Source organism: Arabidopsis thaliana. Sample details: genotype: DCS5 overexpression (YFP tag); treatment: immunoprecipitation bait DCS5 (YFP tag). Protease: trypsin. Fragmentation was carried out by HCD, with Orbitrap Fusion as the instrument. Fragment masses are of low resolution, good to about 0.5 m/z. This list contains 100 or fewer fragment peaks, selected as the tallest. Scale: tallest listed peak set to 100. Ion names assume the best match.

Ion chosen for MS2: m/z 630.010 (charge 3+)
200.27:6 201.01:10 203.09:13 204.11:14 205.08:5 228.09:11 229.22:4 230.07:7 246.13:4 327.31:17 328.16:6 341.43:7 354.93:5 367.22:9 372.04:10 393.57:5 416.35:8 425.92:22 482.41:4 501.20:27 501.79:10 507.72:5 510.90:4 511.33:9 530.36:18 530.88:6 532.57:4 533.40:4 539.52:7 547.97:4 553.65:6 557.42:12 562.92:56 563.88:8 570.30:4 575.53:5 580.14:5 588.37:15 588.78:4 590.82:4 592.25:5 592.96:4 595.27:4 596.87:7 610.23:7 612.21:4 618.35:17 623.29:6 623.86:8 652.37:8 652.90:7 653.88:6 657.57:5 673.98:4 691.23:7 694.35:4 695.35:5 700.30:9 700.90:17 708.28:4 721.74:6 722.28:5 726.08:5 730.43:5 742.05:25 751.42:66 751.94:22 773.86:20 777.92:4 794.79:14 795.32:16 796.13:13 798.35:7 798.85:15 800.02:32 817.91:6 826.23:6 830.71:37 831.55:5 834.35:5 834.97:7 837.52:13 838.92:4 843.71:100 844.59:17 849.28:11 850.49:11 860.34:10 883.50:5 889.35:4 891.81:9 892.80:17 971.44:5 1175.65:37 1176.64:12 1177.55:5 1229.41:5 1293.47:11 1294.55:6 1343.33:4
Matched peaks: 623.29 y5 | 849.28 y7 +PE | 1175.65 y10 +PTK | 588.37 y10²⁺ | 652.37 y11²⁺ +K | 751.42 y13²⁺ +PT | 795.32 y14²⁺ +S | 530.36 y14³⁺ | 843.71 y15²⁺ +P | 562.92 y15³⁺ | 203.09 b2 +TT | 695.35 b7-H2O | 511.33 b10-H2O²⁺ | 1176.64 y10 isotope
Hits:
#1 TTPSPTKPTKPETFISR, almost certain
Molecular formula: C84H138N22O27
Bond coverage: 7 of 16
Neutral mass: 1887.008 Da
Peptide ends: one end was not made by the enzyme
Order not shown by the fragments: P5-T6, P8-K10, P11-E12, T13-R17